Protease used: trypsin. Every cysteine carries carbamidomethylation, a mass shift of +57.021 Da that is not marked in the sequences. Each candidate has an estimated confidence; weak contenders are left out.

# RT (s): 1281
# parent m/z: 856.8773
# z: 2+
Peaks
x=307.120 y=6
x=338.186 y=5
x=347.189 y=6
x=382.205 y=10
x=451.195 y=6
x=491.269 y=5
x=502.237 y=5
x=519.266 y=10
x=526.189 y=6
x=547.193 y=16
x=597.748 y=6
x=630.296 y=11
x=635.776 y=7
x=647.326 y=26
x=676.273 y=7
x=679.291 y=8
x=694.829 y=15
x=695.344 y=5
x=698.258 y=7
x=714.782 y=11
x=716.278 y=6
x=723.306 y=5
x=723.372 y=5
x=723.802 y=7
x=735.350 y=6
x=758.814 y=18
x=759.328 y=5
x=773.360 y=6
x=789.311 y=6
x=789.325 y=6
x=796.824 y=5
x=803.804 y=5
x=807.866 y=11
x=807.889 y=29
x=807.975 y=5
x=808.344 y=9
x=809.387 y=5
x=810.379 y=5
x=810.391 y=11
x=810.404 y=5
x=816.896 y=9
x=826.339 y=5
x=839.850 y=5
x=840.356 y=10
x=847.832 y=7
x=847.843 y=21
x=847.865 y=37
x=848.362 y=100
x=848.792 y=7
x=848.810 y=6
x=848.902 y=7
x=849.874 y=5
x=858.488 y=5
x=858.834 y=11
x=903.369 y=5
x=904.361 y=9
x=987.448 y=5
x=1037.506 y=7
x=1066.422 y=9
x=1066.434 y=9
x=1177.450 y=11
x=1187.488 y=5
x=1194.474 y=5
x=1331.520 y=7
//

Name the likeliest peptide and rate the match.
{"PVANHQYNIEY(+79.97)ER": "secure"}

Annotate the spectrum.
y3+ +Y(+79.97)ER 547.193, y5+ +IE 789.311, y6+ +N 903.369, y7+ +Y 1066.422, y8+ +Q 1194.474, y8++ 597.748, y9+ +H 1331.520, y10++ +N 723.306, y11++ +A 758.814, y12++ +V 808.344, b4+ 382.205, b5+ +H 519.266, b6+ +Q 647.326, b7+ +Y 810.391, b9+ +NI 1037.506, y8-NH3+ 1177.450, y10-NH3++ 714.782, b5-NH3+ 502.237, b6-NH3+ 630.296, a5+ 491.269, parent-H3PO4++ 807.889, parent-H2O++ 847.865, parent-NH3++ 848.362, y10++ isotope 723.802

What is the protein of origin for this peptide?
General transcription factor IIF subunit 2 (GTF2F2, P13984), residues 155 to 167.

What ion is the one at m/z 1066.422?
Peak at m/z 1066.422, assigned y7+: the last 7 residues (YNIEYER), charge 1+.